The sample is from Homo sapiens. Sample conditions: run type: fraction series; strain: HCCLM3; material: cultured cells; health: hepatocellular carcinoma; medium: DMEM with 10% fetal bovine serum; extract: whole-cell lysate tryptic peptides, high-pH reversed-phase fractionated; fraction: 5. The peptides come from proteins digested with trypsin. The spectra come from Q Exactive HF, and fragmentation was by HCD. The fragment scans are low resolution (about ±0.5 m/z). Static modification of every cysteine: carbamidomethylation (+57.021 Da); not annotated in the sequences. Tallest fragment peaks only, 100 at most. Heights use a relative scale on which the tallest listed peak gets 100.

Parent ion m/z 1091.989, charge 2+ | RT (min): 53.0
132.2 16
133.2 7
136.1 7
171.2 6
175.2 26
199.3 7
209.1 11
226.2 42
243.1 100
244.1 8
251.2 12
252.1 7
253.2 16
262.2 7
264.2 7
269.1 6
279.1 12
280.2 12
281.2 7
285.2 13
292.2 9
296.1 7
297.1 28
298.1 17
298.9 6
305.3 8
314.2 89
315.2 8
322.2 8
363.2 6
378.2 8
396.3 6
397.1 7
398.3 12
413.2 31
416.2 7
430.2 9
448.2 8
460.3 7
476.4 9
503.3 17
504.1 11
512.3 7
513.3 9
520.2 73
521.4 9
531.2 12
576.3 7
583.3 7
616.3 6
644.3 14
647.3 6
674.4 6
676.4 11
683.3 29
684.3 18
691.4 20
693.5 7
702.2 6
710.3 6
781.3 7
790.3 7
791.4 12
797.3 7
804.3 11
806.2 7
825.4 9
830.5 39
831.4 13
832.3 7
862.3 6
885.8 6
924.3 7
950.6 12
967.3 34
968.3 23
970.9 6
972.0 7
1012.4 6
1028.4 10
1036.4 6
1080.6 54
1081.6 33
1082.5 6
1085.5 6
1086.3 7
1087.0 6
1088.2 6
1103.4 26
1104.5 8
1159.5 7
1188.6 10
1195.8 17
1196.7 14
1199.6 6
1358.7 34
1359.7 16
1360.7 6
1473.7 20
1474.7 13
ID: NQAVCHDYDIHFYPTFR - confident
Modified residues: only the fixed ones; Chemical formula: C99H135N27O28S; Calculated monoisotopic mass: 2181.9691 Da; Share of listed intensity explained: 56%; Bonds covered: 12 of 16; Protein's organism: Homo sapiens; Residues whose order the peaks leave open: N1-Q2, C5-H6, Y8-D9, P14-T15
Identified fragments: 136.1 imm Y, 175.2 y1, 226.2 b2-NH3, 243.1 b2, 296.1 b3-H2O, 297.1 b3-NH3, 314.2 b3, 322.2 y2, 396.3 b4-NH3, 413.2 b4, 503.3 y4-NH3, 520.2 y4, 683.3 y5, 710.3 b6, 797.3 a7, 825.4 b7, 830.5 y6, 831.4 y6 iso1, 967.3 y7, 968.3 y7 iso1, 1080.6 y8, 1081.6 y8 iso1, 1085.5 b9-H2O, 1103.4 b9, 1104.5 b9 iso1, 1358.7 y10, 1359.7 y10 iso1, 1473.7 y11, 1474.7 y11 iso1